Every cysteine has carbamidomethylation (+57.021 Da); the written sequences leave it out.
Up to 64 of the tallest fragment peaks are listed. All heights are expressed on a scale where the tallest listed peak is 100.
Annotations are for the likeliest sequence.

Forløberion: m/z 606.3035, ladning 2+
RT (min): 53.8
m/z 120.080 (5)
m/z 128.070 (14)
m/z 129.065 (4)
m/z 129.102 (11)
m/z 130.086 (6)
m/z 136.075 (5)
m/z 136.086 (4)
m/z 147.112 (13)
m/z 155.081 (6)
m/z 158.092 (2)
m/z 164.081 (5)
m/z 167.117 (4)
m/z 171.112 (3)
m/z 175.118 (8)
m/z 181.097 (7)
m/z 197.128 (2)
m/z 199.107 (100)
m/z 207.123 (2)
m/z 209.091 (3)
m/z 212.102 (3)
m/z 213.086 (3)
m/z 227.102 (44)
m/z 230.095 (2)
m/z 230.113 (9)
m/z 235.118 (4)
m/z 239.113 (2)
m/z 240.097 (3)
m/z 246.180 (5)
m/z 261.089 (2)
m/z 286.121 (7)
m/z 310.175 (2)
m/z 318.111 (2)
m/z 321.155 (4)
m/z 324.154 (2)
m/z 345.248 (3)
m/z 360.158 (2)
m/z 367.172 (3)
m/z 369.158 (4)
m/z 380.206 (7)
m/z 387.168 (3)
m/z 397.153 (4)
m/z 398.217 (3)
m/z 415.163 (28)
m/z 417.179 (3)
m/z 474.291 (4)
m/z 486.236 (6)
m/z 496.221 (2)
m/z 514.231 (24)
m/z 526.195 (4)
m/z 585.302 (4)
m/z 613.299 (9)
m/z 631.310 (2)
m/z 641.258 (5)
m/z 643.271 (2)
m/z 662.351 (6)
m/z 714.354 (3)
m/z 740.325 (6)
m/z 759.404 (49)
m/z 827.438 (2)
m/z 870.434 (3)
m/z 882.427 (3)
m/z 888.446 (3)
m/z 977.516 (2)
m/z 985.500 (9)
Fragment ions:
- 147.112: y1
- 246.180: y2
- 345.248: y3
- 474.291: y4
- 662.351: y6
- 759.404: y7
- 380.206: y7 2+
- 888.446: y8
- 985.500: y9
- 227.102: b2
- 324.154: b3
- 129.102: y1-H2O
- 130.086: y1-NH3
- 870.434: y8-H2O
- 209.091: b2-H2O
- 128.070: a1
- 199.107: a2
- 155.081: PG internal
- 261.089: ME internal
- 286.121: PGM internal
- 318.111: GME internal
- 360.158: MEV internal
- 415.163: EPGM internal
- 417.179: GMEV internal
- 514.231: PGMEV internal
- 613.299: PGMEVV internal
- 641.258: PEPGME internal
First choice: (+26.02)-EAPEPGMEVVK - 0.85
Modifications: an acetaldehyde adduct on the N-terminus
Theoretical neutral mass: 1210.5904 Da
Intensity explained: 73%
Protein: Phosphoribosylformylglycinamidine synthase (PFAS, O15067)
Location: 441-451
Species: Homo sapiens
Neutral mass: 1210.592 Da

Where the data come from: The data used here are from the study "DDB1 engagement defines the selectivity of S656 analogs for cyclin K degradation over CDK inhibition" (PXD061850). The sample originates from Homo sapiens. Sample conditions: strain: OCI-AML5; material: cells. Proteins were digested with trypsin. Spectra from Q Exactive HF, fragmentation method HCD.